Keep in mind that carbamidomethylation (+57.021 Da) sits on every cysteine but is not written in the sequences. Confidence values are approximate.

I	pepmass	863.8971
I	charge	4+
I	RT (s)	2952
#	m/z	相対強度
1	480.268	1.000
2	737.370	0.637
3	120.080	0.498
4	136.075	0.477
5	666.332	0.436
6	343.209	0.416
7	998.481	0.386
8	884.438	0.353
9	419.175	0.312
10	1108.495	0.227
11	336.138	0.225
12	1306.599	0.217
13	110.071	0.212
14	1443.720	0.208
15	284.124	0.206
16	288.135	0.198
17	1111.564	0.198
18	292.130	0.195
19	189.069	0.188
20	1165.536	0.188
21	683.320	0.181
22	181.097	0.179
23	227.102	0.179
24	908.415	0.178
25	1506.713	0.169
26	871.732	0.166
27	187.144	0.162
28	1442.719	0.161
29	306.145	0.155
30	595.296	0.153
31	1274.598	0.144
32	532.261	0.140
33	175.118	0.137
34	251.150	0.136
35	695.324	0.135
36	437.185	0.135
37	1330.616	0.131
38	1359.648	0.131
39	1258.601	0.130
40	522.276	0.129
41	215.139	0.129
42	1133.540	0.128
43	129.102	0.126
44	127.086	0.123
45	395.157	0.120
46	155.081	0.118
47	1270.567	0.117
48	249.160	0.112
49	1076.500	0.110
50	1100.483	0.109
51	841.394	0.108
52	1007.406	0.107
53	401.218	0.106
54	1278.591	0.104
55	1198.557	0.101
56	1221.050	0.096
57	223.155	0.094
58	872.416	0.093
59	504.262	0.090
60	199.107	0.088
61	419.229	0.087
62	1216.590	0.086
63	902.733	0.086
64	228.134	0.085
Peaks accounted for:
- 175.118: y1
- 343.209: y3
- 480.268: y4
- 595.296: y5
- 666.332: y6
- 737.370: y7
- 884.438: y8
- 998.481: y9
- 1111.564: y10
- 1258.601: y11
- 1359.648: y12
- 1506.713: y13
- 1108.495: y19^2
- 1306.599: y23^2
- 189.069: b2
- 336.138: b3
- 437.185: b4
- 841.394: b7
- 1442.719: y13-CH4SO
- 1076.500: y19-CH4SO^2
- 1221.050: y21-NH3^2
- 1274.598: y23-CH4SO^2
- 419.175: b4-H2O
- 532.261: b5-H2O
- 695.324: b6-H2O
- 127.086: int(GP-CO)
- 155.081: int(GP)
- 187.144: int(TL-CO)
- 199.107: int(PE-CO)
- 215.139: int(TL)
- 227.102: int(PE)
- 228.134: int(LN)
- 284.124: int(GPE)
- 288.135: int(GFT-H2O)
- 292.130: int(YQ)
- 306.145: int(GFT)
- 419.229: int(GFTL)
- 110.071: H immonium
- 120.080: F immonium
- 136.075: Y immonium
- 1443.720: y13-CH4SO M+1
Rank 1: MGFTLYQGPEIDDDQHVFTM(ox)LNFAADHPAR (confident)
Formula: C153H222N40O48S2; Theoretical neutral mass: 3451.5602 Da; Precursor mass error: -0.3 ppm; Explained intensity: 77%; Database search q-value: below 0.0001; Organism: Prevotella intermedia

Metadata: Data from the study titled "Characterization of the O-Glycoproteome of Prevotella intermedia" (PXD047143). The specimen is from Prevotella intermedia ATCC 25611 = DSM 20706. Experimental condition: strain: ATCC 25611. For digestion, trypsin was used. Analysis was carried out on Orbitrap Fusion Lumos.